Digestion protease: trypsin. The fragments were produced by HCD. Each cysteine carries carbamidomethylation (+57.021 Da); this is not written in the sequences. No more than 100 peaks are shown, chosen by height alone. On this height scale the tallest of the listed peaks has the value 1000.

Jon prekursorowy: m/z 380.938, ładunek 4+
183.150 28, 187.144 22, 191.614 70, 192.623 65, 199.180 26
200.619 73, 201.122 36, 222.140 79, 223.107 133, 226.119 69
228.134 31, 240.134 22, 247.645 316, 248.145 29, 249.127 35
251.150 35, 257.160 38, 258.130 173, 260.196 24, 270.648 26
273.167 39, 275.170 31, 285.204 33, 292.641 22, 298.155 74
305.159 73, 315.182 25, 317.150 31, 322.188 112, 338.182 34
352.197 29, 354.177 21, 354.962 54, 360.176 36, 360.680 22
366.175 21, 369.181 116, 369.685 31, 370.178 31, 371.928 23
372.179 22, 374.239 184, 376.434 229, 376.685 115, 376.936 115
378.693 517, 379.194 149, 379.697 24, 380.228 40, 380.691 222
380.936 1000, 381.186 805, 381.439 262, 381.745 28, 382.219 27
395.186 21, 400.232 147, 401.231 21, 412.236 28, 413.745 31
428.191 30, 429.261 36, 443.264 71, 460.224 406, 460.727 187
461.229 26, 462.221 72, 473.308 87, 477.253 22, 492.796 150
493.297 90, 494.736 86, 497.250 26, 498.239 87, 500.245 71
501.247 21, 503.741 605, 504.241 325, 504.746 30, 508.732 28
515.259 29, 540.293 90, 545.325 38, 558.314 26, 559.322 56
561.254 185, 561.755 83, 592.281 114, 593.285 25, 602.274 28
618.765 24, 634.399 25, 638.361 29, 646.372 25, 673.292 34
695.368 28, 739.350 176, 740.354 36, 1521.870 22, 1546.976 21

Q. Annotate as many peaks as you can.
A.
338.18,y2 +YR
247.65,y3²⁺ +R
305.16,y4²⁺ +D
378.69,y5²⁺ +F
460.22,y6²⁺ +Y
503.74,y7²⁺ +S
561.25,y8²⁺ +D
618.77,y9²⁺ +D
285.20,b2 +RK
400.23,b3 +D
200.62,b3²⁺
515.26,b4 +D
258.13,b4²⁺
592.28,b9²⁺
395.19,b9³⁺
477.25,y3-NH3
739.35,y5-NH3
370.18,y5-NH3²⁺
494.74,y7-H2O²⁺
191.61,b3-H2O²⁺
497.25,b4-H2O
249.13,b4-H2O²⁺
292.64,b5-H2O²⁺
376.43,prec-H2O⁴⁺
376.69,prec-NH3⁴⁺
380.94,prec⁴⁺
201.12,b3²⁺ M+1
248.15,y3²⁺ M+1
376.94,prec-NH3⁴⁺ M+1
379.19,y5²⁺ M+1
379.70,y5²⁺ M+2
381.19,prec⁴⁺ M+1
381.44,prec⁴⁺ M+2
460.73,y6²⁺ M+1
461.23,y6²⁺ M+2
504.24,y7²⁺ M+1
504.75,y7²⁺ M+2
561.76,y8²⁺ M+1
740.35,y5-NH3 M+1

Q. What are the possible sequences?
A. RKDDSYFDRYR
ID confidence: confident
Runners-up: n/a

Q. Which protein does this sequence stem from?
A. Nuclear receptor coactivator 5 (NCOA5, Q9HCD5), residues 139 to 149.